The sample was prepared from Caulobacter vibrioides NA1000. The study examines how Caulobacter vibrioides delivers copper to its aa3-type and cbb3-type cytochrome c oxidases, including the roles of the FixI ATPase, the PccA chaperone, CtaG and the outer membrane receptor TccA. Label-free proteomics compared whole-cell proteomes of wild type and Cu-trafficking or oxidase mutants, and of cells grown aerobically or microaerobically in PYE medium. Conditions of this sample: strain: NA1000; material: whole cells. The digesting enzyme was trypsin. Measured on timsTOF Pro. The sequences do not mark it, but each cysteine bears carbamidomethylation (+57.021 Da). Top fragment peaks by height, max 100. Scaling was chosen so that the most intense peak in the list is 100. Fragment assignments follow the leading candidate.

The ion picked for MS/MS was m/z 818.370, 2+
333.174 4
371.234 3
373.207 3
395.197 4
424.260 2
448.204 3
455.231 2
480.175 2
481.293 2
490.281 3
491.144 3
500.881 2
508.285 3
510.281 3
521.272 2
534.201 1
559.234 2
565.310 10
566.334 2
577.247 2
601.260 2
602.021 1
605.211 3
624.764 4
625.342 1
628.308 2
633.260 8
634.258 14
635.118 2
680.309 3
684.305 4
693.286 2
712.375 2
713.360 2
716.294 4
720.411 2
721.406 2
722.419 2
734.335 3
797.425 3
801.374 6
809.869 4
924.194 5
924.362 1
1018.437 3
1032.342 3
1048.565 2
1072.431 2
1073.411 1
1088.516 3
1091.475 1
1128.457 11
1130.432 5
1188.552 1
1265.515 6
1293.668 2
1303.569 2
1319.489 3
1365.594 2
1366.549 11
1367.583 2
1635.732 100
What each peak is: {"y3 +GEK": 333.174, "y4 +N(deam)": 448.204, "y5 +E": 577.247, "y8 +TMD": 924.362, "y10 +GF": 1128.457, "y11 +H": 1265.515, "y11 2+": 633.260, "y12 +T": 1366.549, "b4": 371.234, "b5 +H": 508.285, "b6 +G": 565.310, "b7 +F": 712.375, "b11": 1188.552, "b12 +N(deam)": 1303.569, "y5-H2O": 559.234, "b5-H2O": 490.281, "p-NH3 2+": 809.869, "p": 1635.732, "int. MDEN(deam)": 491.144}
Top hit: AVVTHGFTMDEN(deam)GEK
Assignment confidence: very high, 99%
Modified residues: deamidation on N12; Chemical formula: C69H106N18O26S; Monoisotopic mass: 1634.7246 Da; Matched intensity: 59%; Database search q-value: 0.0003; Order not fixed by the main ion series: A1-V3, T8-D10, G13-K15